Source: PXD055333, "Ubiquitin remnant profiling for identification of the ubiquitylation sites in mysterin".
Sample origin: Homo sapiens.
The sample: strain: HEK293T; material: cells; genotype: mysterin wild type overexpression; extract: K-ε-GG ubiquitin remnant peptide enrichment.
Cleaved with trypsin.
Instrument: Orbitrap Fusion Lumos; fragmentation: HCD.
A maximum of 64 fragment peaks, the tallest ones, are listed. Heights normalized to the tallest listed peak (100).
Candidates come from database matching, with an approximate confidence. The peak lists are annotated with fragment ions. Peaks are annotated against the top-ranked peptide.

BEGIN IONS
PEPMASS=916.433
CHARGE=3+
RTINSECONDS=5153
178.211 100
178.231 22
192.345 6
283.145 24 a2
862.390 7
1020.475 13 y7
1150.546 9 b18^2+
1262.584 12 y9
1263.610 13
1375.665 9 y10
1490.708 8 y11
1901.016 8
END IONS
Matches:
* YFEEYALVNQDILENK[GG]ESWDK 0.85
Modifications: a diglycine remnant of ubiquitin on K16
Molecular formula: C124H179N29O42
Theoretical neutral mass: 2746.2762 Da
Matched intensity: 32%
Cleavages seen: 5 of 20
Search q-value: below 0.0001
Source protein: DNA primase small subunit (PRIM1, P49642)
Residues: 222-242
Species: Homo sapiens